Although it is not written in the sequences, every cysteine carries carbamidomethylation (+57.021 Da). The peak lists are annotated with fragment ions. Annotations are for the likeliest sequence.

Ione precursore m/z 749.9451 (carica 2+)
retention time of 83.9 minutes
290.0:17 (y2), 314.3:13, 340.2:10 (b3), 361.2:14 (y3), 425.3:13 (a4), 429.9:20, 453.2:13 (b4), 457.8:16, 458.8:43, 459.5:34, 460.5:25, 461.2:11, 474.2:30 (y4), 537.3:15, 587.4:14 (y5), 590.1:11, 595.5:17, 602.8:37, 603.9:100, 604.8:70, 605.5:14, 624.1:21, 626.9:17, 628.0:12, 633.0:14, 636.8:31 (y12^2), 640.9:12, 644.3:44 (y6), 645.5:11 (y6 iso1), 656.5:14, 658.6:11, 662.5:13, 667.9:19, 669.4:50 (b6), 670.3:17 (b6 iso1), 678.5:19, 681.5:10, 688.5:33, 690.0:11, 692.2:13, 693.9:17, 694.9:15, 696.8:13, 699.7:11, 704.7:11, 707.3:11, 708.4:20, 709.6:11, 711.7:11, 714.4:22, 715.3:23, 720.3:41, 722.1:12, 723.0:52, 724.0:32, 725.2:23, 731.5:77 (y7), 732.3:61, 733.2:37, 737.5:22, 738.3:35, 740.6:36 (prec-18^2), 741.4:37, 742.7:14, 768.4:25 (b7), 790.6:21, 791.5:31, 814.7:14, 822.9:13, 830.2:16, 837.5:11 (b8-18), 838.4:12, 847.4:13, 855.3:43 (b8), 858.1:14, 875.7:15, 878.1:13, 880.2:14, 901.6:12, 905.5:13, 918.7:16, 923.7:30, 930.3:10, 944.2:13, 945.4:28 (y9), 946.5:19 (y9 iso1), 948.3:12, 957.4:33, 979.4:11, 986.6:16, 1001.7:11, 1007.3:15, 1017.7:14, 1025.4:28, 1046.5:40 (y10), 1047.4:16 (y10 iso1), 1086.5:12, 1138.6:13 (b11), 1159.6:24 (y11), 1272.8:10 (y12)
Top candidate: LLLITDVSGILADR
Match probability: 0.50
Other candidates: LLLLTDVSGILADR (0.50)

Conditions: Digestion was done with trypsin. Spectra were acquired by CID fragmentation. MS2 resolution: low (0.5 m/z tolerance).